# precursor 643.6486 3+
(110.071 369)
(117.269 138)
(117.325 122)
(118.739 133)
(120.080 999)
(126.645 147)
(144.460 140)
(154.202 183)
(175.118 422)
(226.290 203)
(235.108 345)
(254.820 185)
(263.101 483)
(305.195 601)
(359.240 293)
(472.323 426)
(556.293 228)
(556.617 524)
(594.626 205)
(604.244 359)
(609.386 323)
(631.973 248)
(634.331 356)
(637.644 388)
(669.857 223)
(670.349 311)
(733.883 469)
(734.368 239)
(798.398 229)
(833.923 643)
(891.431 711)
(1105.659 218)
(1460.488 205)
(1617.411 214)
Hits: unassigned
Measured neutral mass: 1927.924 Da

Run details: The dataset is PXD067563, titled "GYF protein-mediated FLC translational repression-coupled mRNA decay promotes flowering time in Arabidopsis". Origin (species): Arabidopsis thaliana. Sample details: material: seedlings; time: 1 week old; genotype: wild type; treatment: GFP-Trap pull-down; extract: GFP-Trap immunoprecipitate, on-bead digest. Cleavage enzyme: trypsin. Measured on Orbitrap Eclipse (HCD).